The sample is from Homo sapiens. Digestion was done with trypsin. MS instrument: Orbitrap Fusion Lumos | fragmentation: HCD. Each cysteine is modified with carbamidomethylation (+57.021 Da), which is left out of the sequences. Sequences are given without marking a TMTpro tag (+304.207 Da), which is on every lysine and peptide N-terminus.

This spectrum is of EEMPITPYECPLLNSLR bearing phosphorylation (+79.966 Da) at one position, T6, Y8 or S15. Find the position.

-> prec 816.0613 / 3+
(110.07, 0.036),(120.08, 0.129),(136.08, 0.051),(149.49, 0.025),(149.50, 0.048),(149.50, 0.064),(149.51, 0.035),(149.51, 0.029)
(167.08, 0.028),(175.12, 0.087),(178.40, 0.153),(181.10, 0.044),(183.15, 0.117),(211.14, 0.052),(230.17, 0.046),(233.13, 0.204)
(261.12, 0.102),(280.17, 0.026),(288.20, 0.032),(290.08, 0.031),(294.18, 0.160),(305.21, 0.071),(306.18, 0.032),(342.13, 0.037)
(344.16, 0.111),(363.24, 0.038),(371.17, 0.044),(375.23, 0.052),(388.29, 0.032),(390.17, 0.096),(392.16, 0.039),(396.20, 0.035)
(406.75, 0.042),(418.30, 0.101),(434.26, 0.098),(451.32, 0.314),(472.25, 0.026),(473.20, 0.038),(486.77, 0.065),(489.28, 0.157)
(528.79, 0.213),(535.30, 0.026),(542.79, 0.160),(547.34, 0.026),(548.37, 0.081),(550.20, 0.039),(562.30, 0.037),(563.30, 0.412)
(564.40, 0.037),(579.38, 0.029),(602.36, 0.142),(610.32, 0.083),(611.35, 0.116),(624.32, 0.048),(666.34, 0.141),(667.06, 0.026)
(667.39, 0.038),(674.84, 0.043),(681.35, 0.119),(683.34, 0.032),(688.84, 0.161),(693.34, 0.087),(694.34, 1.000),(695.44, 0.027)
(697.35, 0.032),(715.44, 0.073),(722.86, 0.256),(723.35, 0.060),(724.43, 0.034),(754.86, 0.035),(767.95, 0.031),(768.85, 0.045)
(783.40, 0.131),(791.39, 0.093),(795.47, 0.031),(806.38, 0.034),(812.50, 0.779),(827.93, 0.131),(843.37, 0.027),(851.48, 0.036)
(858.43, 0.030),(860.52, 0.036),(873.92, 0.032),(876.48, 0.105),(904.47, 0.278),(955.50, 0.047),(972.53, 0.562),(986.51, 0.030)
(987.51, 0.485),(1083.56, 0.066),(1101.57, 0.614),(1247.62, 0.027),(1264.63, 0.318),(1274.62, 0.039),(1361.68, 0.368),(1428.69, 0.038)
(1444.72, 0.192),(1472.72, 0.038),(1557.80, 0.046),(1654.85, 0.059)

With the modification on T6 there is a fit to y11++ at 681.35, y10+ at 1264.63 and y11+ at 1361.68; with it on Y8 there is not. A fit to y7+ at 812.50, y8+ at 972.53 and y9+ at 1101.57 is obtained with T6 and not with S15. So it is T6: EEMPIT[Phospho]PYECPLLNSLR.

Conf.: confident, 99%
What each peak is:
m/z 136.08: immonium Y
m/z 175.12: y1+
m/z 183.15: int PI-CO
m/z 211.14: int PI
m/z 233.13: int PY-CO
m/z 261.12: int PY
m/z 288.20: y2+
m/z 290.08: int EC
m/z 305.21: tag ion
m/z 371.17: int CPL
m/z 375.23: y3+
m/z 390.17: int PYE
m/z 392.16: int PIT[Phospho]
m/z 406.75: y7++
m/z 434.26: b1+
m/z 472.25: y4-NH3+
m/z 486.77: y8++
m/z 489.28: y4+
m/z 535.30: a2+
m/z 550.20: int PYEC
m/z 563.30: b2+
m/z 602.36: y5+
m/z 666.34: a3+
m/z 681.35: y11++
m/z 694.34: b3+
m/z 715.44: y6+
m/z 722.86: y12-H3PO4++
m/z 783.40: parent-H3PO4+++
m/z 791.39: b4+
m/z 795.47: y7-NH3+
m/z 812.50: y7+
m/z 827.93: y14-H3PO4++
m/z 876.48: a5+
m/z 904.47: b5+
m/z 955.50: y8-NH3+
m/z 972.53: y8+
m/z 987.51: b6-H3PO4+
m/z 1083.56: y9-H2O+
m/z 1101.57: y9+
m/z 1264.63: y10+
m/z 1361.68: y11+
m/z 1444.72: y12-H3PO4+
m/z 1557.80: y13-H3PO4+
m/z 1654.85: y14-H3PO4+